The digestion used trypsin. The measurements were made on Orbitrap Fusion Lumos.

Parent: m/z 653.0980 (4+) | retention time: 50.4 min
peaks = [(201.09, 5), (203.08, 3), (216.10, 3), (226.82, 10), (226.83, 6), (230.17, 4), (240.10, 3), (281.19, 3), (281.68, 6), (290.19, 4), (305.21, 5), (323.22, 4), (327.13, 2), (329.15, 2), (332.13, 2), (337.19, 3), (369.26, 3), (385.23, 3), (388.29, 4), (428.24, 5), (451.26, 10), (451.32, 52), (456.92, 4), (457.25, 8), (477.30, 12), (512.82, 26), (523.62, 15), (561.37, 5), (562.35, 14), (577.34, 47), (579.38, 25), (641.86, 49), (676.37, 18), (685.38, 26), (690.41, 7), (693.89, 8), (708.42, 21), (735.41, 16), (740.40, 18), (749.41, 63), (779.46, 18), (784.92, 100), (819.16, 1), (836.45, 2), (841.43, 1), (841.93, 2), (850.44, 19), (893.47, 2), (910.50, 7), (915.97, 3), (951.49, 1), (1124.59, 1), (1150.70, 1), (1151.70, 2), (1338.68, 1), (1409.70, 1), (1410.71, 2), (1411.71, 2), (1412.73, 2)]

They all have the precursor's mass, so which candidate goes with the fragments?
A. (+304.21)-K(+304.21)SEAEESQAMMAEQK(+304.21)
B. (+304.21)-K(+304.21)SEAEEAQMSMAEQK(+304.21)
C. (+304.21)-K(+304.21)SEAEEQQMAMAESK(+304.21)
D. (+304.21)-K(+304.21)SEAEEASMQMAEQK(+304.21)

Best fit: A
Matched b and y ions by option: 17 for A, 14 for B, 6 for C and 14 for D.

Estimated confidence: firm, 99%
Fragment ions: int EA 201.09; int AM 203.08; int SQ 216.10; y(2)-NH3++ 281.68; y(2)++ 290.19; intact tag 305.21; int AEQ 329.15; int MAE 332.13; b(1)++ 369.26; y(1) 451.32; b(3)++ 477.30; b(4)++ 512.82; y(2)-H2O 561.37; y(2)-NH3 562.35; b(5)++ 577.34; y(2) 579.38; b(6)++ 641.86; b(7)-H2O++ 676.37; b(7)++ 685.38; y(3)-H2O 690.41; y(3) 708.42; b(8)-H2O++ 740.40; b(8)++ 749.41; y(4) 779.46; b(9)++ 784.92; b(10)-H2O++ 841.43; b(10)-NH3++ 841.93; b(10)++ 850.44; y(5)-NH3 893.47; y(5) 910.50; b(11)++ 915.97; b(12)++ 951.49